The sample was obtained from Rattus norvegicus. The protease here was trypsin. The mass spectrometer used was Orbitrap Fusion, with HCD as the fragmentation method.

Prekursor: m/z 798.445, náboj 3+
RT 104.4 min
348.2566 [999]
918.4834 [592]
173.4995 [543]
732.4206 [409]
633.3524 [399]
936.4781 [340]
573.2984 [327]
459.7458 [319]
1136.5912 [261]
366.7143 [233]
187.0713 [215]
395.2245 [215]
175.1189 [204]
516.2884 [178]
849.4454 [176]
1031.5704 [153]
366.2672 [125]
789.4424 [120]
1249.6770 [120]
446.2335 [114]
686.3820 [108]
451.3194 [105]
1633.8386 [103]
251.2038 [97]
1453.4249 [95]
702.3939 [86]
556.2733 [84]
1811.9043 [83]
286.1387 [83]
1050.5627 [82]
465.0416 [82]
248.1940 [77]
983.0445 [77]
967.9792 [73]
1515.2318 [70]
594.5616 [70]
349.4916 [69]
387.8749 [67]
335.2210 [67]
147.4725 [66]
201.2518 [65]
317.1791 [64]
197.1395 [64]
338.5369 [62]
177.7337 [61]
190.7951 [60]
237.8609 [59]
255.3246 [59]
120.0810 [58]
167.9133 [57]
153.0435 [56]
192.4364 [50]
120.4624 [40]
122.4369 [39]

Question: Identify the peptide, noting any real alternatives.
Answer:
- [+304.2071]-AADAVGEILLSLSYLPTAER - 99%

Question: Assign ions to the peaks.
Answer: y(1) +R at 175.1189, y(5) at 573.2984, y(6) +L at 686.3820, y(7) +Y at 849.4454, y(8) +S at 936.4781, y(10) +SL at 1136.5912, y(11) +L at 1249.6770, b(4) at 633.3524, b(5) +V at 732.4206, b(6) +G at 789.4424, b(7) +E at 918.4834, b(8) +I at 1031.5704, y(5)-NH3 at 556.2733, a(1) at 348.2566, internal-AD at 187.0713, internal-DAV at 286.1387

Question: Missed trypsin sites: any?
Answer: Missed cleavages: none.

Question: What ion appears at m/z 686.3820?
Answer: You are looking at y(6) at m/z 686.3820, which corresponds to the last 6 residues (LPTAER), charge 1+.